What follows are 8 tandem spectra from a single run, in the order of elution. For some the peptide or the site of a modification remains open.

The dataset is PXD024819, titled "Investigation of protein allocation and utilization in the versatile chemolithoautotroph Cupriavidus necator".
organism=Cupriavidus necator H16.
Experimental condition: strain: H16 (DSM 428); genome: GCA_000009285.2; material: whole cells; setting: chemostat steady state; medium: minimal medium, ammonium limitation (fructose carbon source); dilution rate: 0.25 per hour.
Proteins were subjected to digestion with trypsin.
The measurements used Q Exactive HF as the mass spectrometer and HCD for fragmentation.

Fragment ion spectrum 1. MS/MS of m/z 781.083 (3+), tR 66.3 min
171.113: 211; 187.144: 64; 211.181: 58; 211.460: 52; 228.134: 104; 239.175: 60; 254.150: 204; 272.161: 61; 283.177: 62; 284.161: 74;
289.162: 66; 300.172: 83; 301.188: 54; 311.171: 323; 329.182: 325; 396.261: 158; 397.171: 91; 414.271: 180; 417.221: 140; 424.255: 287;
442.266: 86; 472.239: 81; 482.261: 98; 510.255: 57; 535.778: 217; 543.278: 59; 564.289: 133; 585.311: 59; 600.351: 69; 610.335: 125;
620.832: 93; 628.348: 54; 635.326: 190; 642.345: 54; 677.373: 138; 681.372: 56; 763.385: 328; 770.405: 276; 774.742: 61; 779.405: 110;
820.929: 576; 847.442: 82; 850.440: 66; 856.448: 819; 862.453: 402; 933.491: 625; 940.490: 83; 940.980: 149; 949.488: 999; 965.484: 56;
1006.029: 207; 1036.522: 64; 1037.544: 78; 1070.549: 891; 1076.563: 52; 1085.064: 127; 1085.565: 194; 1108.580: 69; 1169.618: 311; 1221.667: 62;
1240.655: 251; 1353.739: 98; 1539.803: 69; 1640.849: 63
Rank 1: GIGTLWATGELAVHAVQAFGAGGR picked at isotope +2 (near certain, 99%)
Fragment ions: y3 at 289.162, y5 at 417.221, y6 at 564.289, y7 at 635.326, y8 at 763.385, y9 at 862.453, y10 at 933.491, y11 at 1070.549, y11++ at 535.778, y12 at 1169.618, y12++ at 585.311, y13 at 1240.655, y13++ at 620.832, y14 at 1353.739, y14++ at 677.373, y16 at 1539.803, y16++ at 770.405, y17 at 1640.849, y17++ at 820.929, y18++ at 856.448, y19++ at 949.488, y20++ at 1006.029, y22++ at 1085.064, b2 at 171.113, b3 at 228.134, b4 at 329.182, b5 at 442.266, b6 at 628.348, y18-H2O++ at 847.442, y19-H2O++ at 940.490, y19-NH3++ at 940.980, b4-H2O at 311.171, b5-H2O at 424.255, b6-H2O at 610.335, b7-H2O at 681.372, a4 at 301.188, a5 at 414.271, a6 at 600.351, p-NH3+++ at 774.742, internal IGT-H2O at 254.150, internal IGT at 272.161, internal LW at 300.172, y22++ isotope at 1085.565

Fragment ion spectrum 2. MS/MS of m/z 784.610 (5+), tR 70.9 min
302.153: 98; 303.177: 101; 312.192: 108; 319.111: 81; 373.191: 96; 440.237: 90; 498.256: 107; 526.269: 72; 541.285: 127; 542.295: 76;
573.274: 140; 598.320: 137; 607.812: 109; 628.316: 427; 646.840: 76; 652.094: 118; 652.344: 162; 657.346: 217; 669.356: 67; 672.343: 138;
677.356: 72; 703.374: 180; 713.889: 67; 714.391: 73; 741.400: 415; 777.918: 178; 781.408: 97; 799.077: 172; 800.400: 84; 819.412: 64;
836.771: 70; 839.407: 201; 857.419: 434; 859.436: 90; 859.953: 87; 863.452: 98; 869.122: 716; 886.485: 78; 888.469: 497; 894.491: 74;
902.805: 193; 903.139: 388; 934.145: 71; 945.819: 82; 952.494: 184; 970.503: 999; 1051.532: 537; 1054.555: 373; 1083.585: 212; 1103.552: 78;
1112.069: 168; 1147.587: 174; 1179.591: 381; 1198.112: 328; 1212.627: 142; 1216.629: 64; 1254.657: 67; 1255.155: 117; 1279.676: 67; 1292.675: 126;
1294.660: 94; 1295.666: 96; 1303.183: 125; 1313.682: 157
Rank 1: GLMAKPDGSIIETPITAN(deam)FREGLNVLQYFISTHGAR picked at isotope +1 (very likely, 85%)
Fragment ions: y3 at 303.177, y4 at 440.237, y5 at 541.285, y6 at 628.316, y7 at 741.400, y8 at 888.469, y9 at 1051.532, y9++ at 526.269, y10 at 1179.591, y11 at 1292.675, y11++ at 646.840, y18++ at 1054.555, y18+++ at 703.374, y19++ at 1112.069, y20++ at 1147.587, y21++ at 1198.112, y21+++ at 799.077, y22++ at 1254.657, y22+++ at 836.771, y23++ at 1303.183, y23+++ at 869.122, y24+++ at 902.805, y25+++ at 945.819, b3 at 302.153, b4 at 373.191, b9 at 857.419, b10 at 970.503, b11 at 1083.585, b11++ at 542.295, b12 at 1212.627, b13 at 1313.682, b13++ at 657.346, y19-NH3++ at 1103.552, y23-NH3++ at 1294.660, b9-H2O at 839.407, b10-H2O at 952.494, b13-H2O at 1295.666, internal TPI at 312.192, internal PITAN(deam) at 498.256, y24+++ isotope at 903.139, y22++ isotope at 1255.155

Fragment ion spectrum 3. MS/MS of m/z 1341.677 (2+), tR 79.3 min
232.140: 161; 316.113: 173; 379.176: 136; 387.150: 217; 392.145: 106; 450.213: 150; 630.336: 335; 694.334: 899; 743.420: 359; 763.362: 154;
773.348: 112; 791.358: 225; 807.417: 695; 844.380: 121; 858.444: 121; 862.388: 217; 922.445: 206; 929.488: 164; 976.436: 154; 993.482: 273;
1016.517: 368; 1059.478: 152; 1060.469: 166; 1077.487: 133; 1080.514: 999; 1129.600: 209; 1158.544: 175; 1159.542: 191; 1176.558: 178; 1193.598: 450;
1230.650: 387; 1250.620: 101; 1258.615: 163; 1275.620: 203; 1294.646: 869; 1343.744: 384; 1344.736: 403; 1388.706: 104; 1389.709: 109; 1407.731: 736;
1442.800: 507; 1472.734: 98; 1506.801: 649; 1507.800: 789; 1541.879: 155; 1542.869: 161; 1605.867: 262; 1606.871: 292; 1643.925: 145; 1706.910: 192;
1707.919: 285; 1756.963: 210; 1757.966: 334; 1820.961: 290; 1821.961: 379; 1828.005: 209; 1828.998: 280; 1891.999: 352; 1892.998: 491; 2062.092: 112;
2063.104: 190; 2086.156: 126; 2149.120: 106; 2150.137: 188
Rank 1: FN(deam)EAASGLANTVVLTISADLPFAM(ox)GR (very likely, 95%)
Fragment ions: y2 at 232.140, y3 at 379.176, y4 at 450.213, y6 at 694.334, y7 at 807.417, y8 at 922.445, y9 at 993.482, y10 at 1080.514, y11 at 1193.598, y12 at 1294.646, y13 at 1407.731, y14 at 1506.801, y15 at 1605.867, y16 at 1706.910, y17 at 1820.961, y18 at 1891.999, y20 at 2062.092, y21 at 2149.120, b3 at 392.145, b8 at 791.358, b9 at 862.388, b10 at 976.436, b11 at 1077.487, b12 at 1176.558, b13 at 1275.620, b14 at 1388.706, y6-CH4SO at 630.336, y7-CH4SO at 743.420, y8-CH4SO at 858.444, y9-CH4SO at 929.488, y10-CH4SO at 1016.517, y11-CH4SO at 1129.600, y12-CH4SO at 1230.650, y13-H2O at 1389.709, y14-CH4SO at 1442.800, y17-CH4SO at 1756.963, y18-CH4SO at 1828.005, b8-H2O at 773.348, b9-H2O at 844.380, b11-H2O at 1059.478, b12-H2O at 1158.544, b15-NH3 at 1472.734, a8 at 763.362, internal N(deam)EA at 316.113, internal N(deam)EAA at 387.150, b12-H2O isotope at 1159.542, y14 isotope at 1507.800, y15 isotope at 1606.871, y16 isotope at 1707.919, y17-CH4SO isotope at 1757.966, y17 isotope at 1821.961, y18-CH4SO isotope at 1828.998, y18 isotope at 1892.998, y20 isotope at 2063.104, y21 isotope at 2150.137

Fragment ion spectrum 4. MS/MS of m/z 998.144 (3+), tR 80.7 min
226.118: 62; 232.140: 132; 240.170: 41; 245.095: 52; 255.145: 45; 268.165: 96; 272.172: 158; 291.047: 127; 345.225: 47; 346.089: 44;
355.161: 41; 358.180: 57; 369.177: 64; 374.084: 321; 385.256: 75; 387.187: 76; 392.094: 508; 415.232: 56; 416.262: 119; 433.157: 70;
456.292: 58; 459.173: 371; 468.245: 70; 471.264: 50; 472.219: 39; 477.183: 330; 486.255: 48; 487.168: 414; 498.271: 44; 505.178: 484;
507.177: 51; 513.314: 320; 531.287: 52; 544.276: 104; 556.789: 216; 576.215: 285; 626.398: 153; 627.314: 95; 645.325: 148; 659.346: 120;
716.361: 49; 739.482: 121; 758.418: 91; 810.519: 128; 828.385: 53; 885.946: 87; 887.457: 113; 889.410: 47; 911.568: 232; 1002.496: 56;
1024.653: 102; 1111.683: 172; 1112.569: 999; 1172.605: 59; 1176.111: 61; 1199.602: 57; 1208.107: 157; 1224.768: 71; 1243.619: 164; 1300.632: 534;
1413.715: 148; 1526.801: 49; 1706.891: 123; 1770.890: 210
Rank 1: C(cam)MTIAPGIFETPM(ox)LLGMPQEVQDALGR picked at isotope +1 (likely, 75%); alternatively C(cam)M(ox)TIAPGIFETPMLLGMPQEVQDALGR picked at isotope +1 (long shot, 15%)
The peaks do not settle the modification site.
Fragment ions (top candidate): y2 at 232.140, y3 at 345.225, y4 at 416.262, y5 at 531.287, y6 at 659.346, y7 at 758.418, y8 at 887.457, y10 at 1112.569, y10++ at 556.789, y11 at 1243.619, y12 at 1300.632, y13 at 1413.715, y14 at 1526.801, y16 at 1770.890, y16++ at 885.946, y22++ at 1208.107, y16-CH4SO at 1706.891, y22-CH4SO++ at 1176.111, y22-NH3++ at 1199.602, internal APG at 226.118, internal PGI at 268.165, internal PQE at 355.161, internal PM(ox)L at 358.180, internal PGIF at 415.232, internal PM(ox)LL at 471.264, internal PGIFE at 544.276, internal PGIFET at 645.325

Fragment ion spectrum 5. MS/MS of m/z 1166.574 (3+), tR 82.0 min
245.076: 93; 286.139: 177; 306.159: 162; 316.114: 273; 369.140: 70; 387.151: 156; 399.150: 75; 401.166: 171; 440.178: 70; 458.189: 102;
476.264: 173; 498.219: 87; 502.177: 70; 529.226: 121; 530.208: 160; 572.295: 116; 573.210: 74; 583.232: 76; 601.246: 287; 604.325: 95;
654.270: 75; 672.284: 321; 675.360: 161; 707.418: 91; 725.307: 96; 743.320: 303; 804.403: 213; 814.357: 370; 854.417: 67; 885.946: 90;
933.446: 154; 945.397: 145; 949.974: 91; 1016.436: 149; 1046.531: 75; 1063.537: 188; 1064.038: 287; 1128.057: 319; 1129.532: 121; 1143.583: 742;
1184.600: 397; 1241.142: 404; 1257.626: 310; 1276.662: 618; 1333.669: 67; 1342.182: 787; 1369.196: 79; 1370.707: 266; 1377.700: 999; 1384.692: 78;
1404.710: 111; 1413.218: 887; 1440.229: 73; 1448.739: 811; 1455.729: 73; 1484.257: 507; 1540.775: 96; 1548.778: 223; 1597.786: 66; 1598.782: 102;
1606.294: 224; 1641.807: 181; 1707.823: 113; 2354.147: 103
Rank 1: DVADEAAAAMALIENIQREDLNPLEEAQGIMR picked at isotope +1 (near certain, 99%)
Fragment ions: y2 at 306.159, y4 at 476.264, y5 at 604.325, y6 at 675.360, y7 at 804.403, y8 at 933.446, y9 at 1046.531, y10 at 1143.583, y10++ at 572.295, y11 at 1257.626, y12 at 1370.707, y15++ at 885.946, y16++ at 949.974, y18++ at 1063.537, y19++ at 1128.057, y20++ at 1184.600, y21++ at 1241.142, y22++ at 1276.662, y23++ at 1342.182, y24++ at 1377.700, y25++ at 1413.218, y26++ at 1448.739, y27++ at 1484.257, y28++ at 1548.778, y29++ at 1606.294, y30++ at 1641.807, b3 at 286.139, b4 at 401.166, b5 at 530.208, b6 at 601.246, b7 at 672.284, b8 at 743.320, b9 at 814.357, b10 at 945.397, b11 at 1016.436, b16 at 1598.782, b22 at 2354.147, y23-NH3++ at 1333.669, y24-NH3++ at 1369.196, y25-NH3++ at 1404.710, y26-NH3++ at 1440.229, y29-NH3++ at 1597.786, b6-H2O at 583.232, b7-H2O at 654.270, b8-H2O at 725.307, internal DE at 245.076, internal ADE at 316.114, internal ADEA at 387.151, internal EEAQ at 458.189, y18++ isotope at 1064.038

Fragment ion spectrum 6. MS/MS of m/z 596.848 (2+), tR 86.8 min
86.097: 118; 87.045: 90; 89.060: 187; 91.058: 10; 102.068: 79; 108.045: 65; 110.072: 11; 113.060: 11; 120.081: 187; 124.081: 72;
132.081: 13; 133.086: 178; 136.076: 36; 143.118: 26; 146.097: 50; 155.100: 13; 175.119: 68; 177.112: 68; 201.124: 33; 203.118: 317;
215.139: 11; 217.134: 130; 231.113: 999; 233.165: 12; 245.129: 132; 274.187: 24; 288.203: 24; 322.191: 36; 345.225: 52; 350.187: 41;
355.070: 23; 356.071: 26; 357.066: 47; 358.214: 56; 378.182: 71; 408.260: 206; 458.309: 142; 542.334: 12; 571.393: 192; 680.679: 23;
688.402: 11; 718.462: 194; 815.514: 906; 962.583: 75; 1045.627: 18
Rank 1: (+26)-FGFPFILAVR (likely, 75%)
Fragment ions: y1 at 175.119, y2 at 274.187, y3 at 345.225, y4 at 458.309, y5 at 571.393, y6 at 718.462, y7 at 815.514, y7++ at 408.260, y8 at 962.583, b2 at 231.113, b3 at 378.182, a1 at 146.097, a2 at 203.118, a3 at 350.187, internal FP-CO at 217.134, internal FP at 245.129, internal PFI at 358.214, internal PFILA at 542.334, imm. L/I at 86.097, imm. F at 120.081

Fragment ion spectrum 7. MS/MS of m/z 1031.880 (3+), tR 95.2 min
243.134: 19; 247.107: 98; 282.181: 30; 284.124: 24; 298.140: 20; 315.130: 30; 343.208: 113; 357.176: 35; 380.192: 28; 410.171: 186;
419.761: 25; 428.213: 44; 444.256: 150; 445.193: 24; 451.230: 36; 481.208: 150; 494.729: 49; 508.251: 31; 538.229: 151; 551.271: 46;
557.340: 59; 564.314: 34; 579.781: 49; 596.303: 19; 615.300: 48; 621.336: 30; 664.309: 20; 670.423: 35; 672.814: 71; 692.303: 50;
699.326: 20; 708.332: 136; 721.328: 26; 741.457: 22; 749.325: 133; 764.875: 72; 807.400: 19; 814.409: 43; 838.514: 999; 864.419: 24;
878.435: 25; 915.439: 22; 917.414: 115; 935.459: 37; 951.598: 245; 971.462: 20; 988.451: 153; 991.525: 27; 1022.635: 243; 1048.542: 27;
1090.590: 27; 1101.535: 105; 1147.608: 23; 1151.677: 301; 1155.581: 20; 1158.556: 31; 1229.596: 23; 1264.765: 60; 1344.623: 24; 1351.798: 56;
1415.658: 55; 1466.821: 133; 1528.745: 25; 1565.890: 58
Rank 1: (+26)-YGYAGPGGPAALGADALVDSLEALPALLTPAR (very likely, 85%)
Fragment ions: y3 at 343.208, y4 at 444.256, y5 at 557.340, y6 at 670.423, y7 at 741.457, y8 at 838.514, y8++ at 419.761, y9 at 951.598, y10 at 1022.635, y11 at 1151.677, y12 at 1264.765, y13 at 1351.798, y14 at 1466.821, y15 at 1565.890, b2 at 247.107, b3 at 410.171, b4 at 481.208, b5 at 538.229, b7 at 692.303, b8 at 749.325, b10 at 917.414, b11 at 988.451, b12 at 1101.535, b13 at 1158.556, b14 at 1229.596, b15 at 1344.623, b16 at 1415.658, b17 at 1528.745, a7 at 664.309, a8 at 721.328, internal LE at 243.134, internal ALP at 282.181, internal GADA at 315.130, internal LGAD at 357.176, internal PGGPA at 380.192, internal DSLE at 445.193, internal PGGPAA at 451.230

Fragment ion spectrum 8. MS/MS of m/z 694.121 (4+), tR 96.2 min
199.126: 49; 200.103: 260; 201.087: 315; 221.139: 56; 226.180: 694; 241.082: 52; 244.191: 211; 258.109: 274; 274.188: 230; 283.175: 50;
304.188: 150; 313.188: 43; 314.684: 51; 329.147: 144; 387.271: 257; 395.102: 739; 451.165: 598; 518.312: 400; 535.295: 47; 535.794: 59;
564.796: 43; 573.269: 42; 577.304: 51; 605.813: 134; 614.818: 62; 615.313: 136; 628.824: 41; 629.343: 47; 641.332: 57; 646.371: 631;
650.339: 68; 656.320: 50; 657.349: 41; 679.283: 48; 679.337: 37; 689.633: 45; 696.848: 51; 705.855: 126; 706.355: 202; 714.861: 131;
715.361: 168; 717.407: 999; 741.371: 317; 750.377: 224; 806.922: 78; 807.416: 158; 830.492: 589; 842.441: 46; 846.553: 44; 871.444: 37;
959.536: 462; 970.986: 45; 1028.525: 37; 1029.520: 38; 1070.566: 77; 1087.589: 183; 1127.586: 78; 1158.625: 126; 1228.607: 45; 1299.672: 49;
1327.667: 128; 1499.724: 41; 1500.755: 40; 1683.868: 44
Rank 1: AEGPAFEALRDAVTALAQELAQMIVR picked at isotope +3 (near certain, 99%)
Fragment ions: y2 at 274.188, y3 at 387.271, y4 at 518.312, y5 at 646.371, y6 at 717.407, y7 at 830.492, y8 at 959.536, y9 at 1087.589, y10 at 1158.625, b2 at 201.087, b3 at 258.109, b6 at 573.269, b12 at 1228.607, b13 at 1327.667, b14++ at 714.861, b15++ at 750.377, b16++ at 806.922, b17 at 1683.868, b17++ at 842.441, b19++ at 970.986, y5-NH3 at 629.343, y9-NH3 at 1070.566, y9-H2O++ at 535.295, y9-NH3++ at 535.794, b14-H2O++ at 705.855, b14-NH3++ at 706.355, b15-H2O++ at 741.371, a13 at 1299.672, internal AQ at 200.103, internal LAQ at 313.188, internal AQE at 329.147, b14++ isotope at 715.361, b16++ isotope at 807.416